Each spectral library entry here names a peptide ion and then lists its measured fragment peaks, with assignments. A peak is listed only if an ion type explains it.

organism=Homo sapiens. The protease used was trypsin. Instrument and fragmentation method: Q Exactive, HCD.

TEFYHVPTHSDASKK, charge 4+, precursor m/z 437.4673
102.055 14.8% (imm(E)), 110.071 100.0% (imm(H))
120.081 33.3% (imm(F)), 129.102 92.3% (y1-H2O)
130.086 28.5% (y1-NH3), 136.076 35.3% (imm(Y))
147.113 37.8% (y1), 203.102 52.1% (a2)
209.140 31.9% (internal HV-CO), 216.134 13.2% (internal SK)
231.098 24.4% (b2), 237.135 28.6% (internal HV)
249.123 16.0% (internal EF-CO), 275.208 6.3% (y2)
277.118 7.2% (internal EF), 301.129 24.7% (internal YH)
378.166 6.3% (b3), 386.700 15.2% (y7++)
400.197 12.3% (internal YHV), 402.879 16.7% (y11+++)
428.221 7.1% (y8-H2O++), 433.276 11.2% (y4)
448.198 23.2% (internal FYH), 476.745 13.3% (y9-H2O++)
485.750 33.9% (y9++), 535.291 43.3% (y10++)
538.224 6.7% (internal PTHSD), 547.265 7.6% (internal FYHV)
548.304 11.1% (y5), 577.239 6.5% (internal EFYH)
603.814 6.3% (y11++), 609.264 6.7% (internal PTHSDA)
635.335 32.8% (y6), 650.292 7.6% (a5)
678.285 14.3% (b5), 772.393 12.8% (y7)
873.441 10.2% (y8), 952.484 9.4% (y9-H2O)
970.495 34.3% (y9)
P(correct): 99%

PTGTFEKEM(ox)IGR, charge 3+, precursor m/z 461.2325
120.081 66.4% (imm(F)), 171.113 78.5% (a2)
175.119 100.0% (y1), 199.108 31.9% (b2)
232.140 36.8% (y2), 345.224 20.7% (y3)
375.204 42.8% (y6++), 428.261 36.3% (y4-CH4SO)
481.259 23.5% (y8-CH4SO++), 492.258 24.2% (y4)
513.257 41.7% (y8++), 557.303 66.0% (y5-CH4SO)
560.293 53.9% (y10-CH4SO++), 563.781 21.8% (y9++)
583.288 19.7% (y10-H2O++), 592.292 59.5% (y10++)
610.816 82.1% (y11-CH4SO++), 621.302 59.3% (y5)
633.807 35.4% (y11-H2O++), 634.304 45.8% (y11-NH3++)
642.815 85.3% (y11++), 685.397 51.5% (y6-CH4SO)
749.398 47.1% (y6), 814.440 42.9% (y7-CH4SO)
878.438 37.3% (y7), 961.513 20.0% (y8-CH4SO)
P(correct): 99%

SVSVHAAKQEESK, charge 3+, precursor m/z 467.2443
110.071 15.5% (imm(H)), 129.102 9.2% (y1-H2O)
130.086 3.3% (y1-NH3), 147.113 5.2% (y1)
159.113 100.0% (a2), 181.108 2.1% (internal HA-CO)
187.108 13.3% (b2), 209.103 7.0% (internal HA)
216.134 2.7% (y2-H2O), 234.145 13.2% (y2)
237.135 2.1% (internal VH), 256.129 1.6% (b3-H2O)
274.139 1.5% (b3), 280.140 1.5% (internal HAA)
306.156 7.2% (internal SVH-H2O), 324.166 12.7% (internal SVH)
345.177 2.3% (y3-H2O), 363.186 1.8% (y3)
395.203 5.6% (internal SVHA), 405.210 1.9% (y11+++)
438.235 1.0% (y12+++), 445.732 2.0% (y8++)
492.226 2.7% (y4), 505.256 4.3% (y9-H2O++)
514.261 37.8% (y9++), 563.795 4.0% (y10++)
598.307 2.6% (y11-H2O++), 602.278 1.6% (y5-H2O)
603.260 2.6% (y5-NH3), 607.311 40.2% (y11++)
620.287 4.4% (y5), 656.845 2.1% (y12++)
657.342 2.2% (y12++ M+1), 748.382 6.1% (y6)
801.407 1.2% (y7-H2O), 819.419 14.4% (y7)
872.445 2.7% (y8-H2O), 890.456 21.3% (y8)
1027.515 5.3% (y9)
P(correct): 99%

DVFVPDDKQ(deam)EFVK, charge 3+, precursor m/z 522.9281
120.081 35.7% (imm(F)), 129.102 9.3% (y1-H2O)
130.086 6.7% (y1-NH3), 147.113 10.4% (y1)
185.092 2.8% (internal PD-CO), 187.108 100.0% (a2)
213.087 6.0% (internal PD), 215.103 15.9% (b2)
219.149 33.6% (internal VF-CO), 246.181 3.3% (y2)
247.144 7.3% (internal VF), 328.114 4.8% (internal PDD)
362.171 4.1% (b3), 393.249 2.5% (y3)
447.731 5.6% (y7++), 456.209 3.7% (internal PDDK)
505.246 3.3% (y8++), 544.766 3.7% (y9-H2O++)
553.771 70.9% (y9++), 585.250 1.8% (internal PDDKQ(deam))
603.305 6.0% (y10++), 633.322 1.9% (y5-H2O)
651.334 4.7% (y5), 714.294 3.4% (internal PDDKQ(deam)E)
779.427 4.2% (y6), 894.455 9.3% (y7)
1009.482 10.2% (y8), 1088.527 1.5% (y9-H2O)
1106.536 30.9% (y9)
P(correct): 98%